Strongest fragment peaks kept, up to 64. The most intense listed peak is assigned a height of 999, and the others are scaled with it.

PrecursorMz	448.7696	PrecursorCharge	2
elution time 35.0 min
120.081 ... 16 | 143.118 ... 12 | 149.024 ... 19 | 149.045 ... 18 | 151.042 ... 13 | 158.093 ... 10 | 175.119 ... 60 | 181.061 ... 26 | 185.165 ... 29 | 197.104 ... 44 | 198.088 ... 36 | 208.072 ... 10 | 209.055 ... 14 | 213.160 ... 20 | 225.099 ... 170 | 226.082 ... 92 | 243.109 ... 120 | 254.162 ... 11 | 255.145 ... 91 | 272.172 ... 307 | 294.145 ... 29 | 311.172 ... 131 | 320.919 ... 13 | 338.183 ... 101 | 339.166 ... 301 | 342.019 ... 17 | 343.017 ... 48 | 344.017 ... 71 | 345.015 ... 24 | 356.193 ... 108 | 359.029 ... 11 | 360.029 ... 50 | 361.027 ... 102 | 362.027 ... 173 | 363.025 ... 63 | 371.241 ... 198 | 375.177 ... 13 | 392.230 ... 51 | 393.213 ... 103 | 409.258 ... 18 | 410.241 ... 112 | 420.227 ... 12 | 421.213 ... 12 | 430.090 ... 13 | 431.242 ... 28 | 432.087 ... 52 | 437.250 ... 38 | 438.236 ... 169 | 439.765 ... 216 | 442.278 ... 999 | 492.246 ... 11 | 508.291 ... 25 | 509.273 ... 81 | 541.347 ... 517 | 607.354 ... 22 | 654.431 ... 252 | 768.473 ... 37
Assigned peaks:
ion	m/z
y1	175.119
y2	272.172
y3	371.241
y4	442.278
y5	541.347
y6	654.431
y7	768.473
b2	243.109
b3	356.193
y1-NH3	158.093
y2-H2O	254.162
y2-NH3	255.145
b2-H2O	225.099
b2-NH3	226.082
b3-H2O	338.183
b3-NH3	339.166
b4-H2O	437.250
b4-NH3	438.236
b5-H2O	508.291
b5-NH3	509.273
b6-H2O	607.354
precursor-H2O^2+	439.765
internal LV-CO	185.165
internal LV	213.160
Likeliest peptide: QNLVAVPR
Match confidence: very high
Molecular formula: C39H69N13O11
Monoisotopic mass: 895.5240 Da
Bond coverage: 7 of 7
Source protein: Interleukin-36 gamma (IL36G, Q9NZH8)
Position in protein: 40-47
Precursor neutral mass: 895.525 Da
Stretches of unproven order: none

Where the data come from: Source species: Homo sapiens. Fragmentation: HCD.